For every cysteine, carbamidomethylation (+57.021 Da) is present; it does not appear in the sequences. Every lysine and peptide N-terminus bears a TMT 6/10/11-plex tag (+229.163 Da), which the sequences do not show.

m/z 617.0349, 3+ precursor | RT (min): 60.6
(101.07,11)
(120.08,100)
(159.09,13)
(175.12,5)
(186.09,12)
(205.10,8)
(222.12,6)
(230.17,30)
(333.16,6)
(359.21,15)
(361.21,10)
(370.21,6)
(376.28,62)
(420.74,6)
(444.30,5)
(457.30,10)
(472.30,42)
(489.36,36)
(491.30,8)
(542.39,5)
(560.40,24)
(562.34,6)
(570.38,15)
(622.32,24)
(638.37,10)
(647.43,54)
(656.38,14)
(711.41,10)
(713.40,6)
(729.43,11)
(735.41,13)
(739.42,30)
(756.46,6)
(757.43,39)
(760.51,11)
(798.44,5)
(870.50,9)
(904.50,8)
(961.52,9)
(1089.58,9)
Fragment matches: 101.07: immonium Q; 120.08: immonium F; 186.09: GQ internal; 205.10: FG internal; 230.17: tag ion; 333.16: FGQ internal; 359.21: b1; 376.28: y1; 444.30: a2; 472.30: b2; 489.36: y2; 542.39: y3-H2O; 560.40: y3; 638.37: b4-H2O; 647.43: y4; 656.38: b4; 729.43: a5; 739.42: b5-H2O; 757.43: b5; 760.51: y5; 904.50: b6; 961.52: b7; 1089.58: b8
Candidate: ELPSTFGQLSALK (0.99)
Modified residues: only the fixed ones
Explained intensity: 78%
Protein: Leucine-rich repeat-containing protein 57 (LRRC57, Q8N9N7)
Species: Homo sapiens
Order taken from the database: P3-S4

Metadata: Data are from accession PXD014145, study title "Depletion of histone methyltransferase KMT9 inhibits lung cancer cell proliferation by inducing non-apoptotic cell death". The sample was sourced from Homo sapiens. Conditions of this sample: strain: A549; material: cells; time: 3 days after transfection; medium: DMEM with 10% fetal calf serum; mixed conditions: siControl and siKMT9alpha knock-down, 4 replicates each. Enzymatic digestion was performed using trypsin. MS2 spectra: HCD, acquired on Q Exactive.